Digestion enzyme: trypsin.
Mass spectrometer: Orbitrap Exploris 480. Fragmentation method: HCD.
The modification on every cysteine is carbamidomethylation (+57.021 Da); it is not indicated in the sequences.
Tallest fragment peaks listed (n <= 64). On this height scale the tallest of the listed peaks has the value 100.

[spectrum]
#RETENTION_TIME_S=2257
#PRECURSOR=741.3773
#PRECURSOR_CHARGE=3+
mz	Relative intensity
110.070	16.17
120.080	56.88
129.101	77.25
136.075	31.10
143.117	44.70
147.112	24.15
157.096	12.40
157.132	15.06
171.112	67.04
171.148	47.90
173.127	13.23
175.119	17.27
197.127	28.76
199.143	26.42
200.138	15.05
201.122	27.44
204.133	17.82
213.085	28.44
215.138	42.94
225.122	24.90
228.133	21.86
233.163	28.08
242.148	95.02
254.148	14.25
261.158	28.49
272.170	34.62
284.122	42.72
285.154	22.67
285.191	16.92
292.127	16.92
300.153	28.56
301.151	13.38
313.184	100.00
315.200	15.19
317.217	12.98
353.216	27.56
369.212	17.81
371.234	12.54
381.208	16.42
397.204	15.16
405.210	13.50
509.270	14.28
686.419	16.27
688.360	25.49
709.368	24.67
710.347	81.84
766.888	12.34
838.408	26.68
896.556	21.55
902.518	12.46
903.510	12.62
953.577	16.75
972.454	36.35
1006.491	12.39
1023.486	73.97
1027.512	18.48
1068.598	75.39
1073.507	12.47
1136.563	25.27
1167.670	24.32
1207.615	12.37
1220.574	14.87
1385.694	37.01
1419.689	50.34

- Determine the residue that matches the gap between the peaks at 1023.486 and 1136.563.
  gap=113.077; residue=leucine or isoleucine (L/I); residue mass=113.084

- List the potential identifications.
  #1 ELGVQYLPDAIGQEGGHSVPR [almost certain]

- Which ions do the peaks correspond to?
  {"int AIG": 242.148, "y14²⁺": 710.347, "y10": 1023.486, "y14": 1419.689, "a2": 215.138, "int PDA": 284.122, "y2": 272.170, "immonium Y": 136.075, "b3": 300.153, "y8": 838.408, "y11": 1136.563, "b2-H2O": 225.122, "y7": 709.368, "int GVQ": 285.154, "y1": 175.119, "b4-H2O": 381.208, "immonium H": 110.070, "int LPDA": 397.204, "b5-H2O": 509.270, "int QYL": 405.210, "y3": 371.234, "y12": 1207.615, "y15²⁺": 766.888}
Probable second peptide in the scan: VVNLGATAIGTTVTTHPEFPAK, charge 3, m/z 742.07; its peaks: y1 147.112, b2 199.143, b3 313.184, y3 315.200, y6 688.360, y9 1027.512, y13 1385.694